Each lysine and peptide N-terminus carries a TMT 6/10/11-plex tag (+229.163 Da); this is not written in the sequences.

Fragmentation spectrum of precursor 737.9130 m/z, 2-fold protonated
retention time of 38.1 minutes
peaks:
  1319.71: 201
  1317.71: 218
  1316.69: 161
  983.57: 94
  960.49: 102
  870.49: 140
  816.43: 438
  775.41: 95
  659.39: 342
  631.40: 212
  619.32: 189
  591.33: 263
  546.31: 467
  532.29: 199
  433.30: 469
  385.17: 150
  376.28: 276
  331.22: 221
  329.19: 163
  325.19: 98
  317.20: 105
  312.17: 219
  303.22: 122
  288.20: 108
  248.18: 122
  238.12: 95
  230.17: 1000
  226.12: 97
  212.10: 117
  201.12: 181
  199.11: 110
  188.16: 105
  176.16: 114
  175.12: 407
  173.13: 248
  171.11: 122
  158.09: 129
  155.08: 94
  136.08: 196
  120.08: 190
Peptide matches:
1. TTNIPGGIYPGR | 99%
Modified residues: only the fixed ones
Elemental formula: C63[13C]4H108N17[15N]O19
Calculated monoisotopic mass: 1473.8143 Da
Mass error: -1.9 ppm
Bonds covered: 7 of 11
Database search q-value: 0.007
Neutral mass: 1473.811 Da
Specificity: one end was not made by the enzyme
Order not fixed by the main ion series: T2-N3, P5-G7, P10-G11
Ion assignments: 175.12 [y1]; 329.19 [y3]; 816.43 [y8]; 331.22 [b1]; 546.31 [b3]; 659.39 [b4]; 870.49 [b7]; 983.57 [b8]; 158.09 [y1-NH3]; 312.17 [y3-NH3]; 303.22 [a1]; 631.40 [a4]; 212.10 [int. PGG]; 325.19 [int. NIP]; 136.08 [immonium Y]; 230.17 [tag ion]

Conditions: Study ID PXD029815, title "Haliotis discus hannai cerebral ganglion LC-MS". organism=Haliotis discus hannai. Sample conditions: run type: fraction series; material: cerebral ganglion; time of day: 00:00 (group D) and 12:00 (group L) mixed in TMT set. Proteins were proteolysed with trypsin. Spectra were acquired by HCD fragmentation; the instrument was LTQ FT.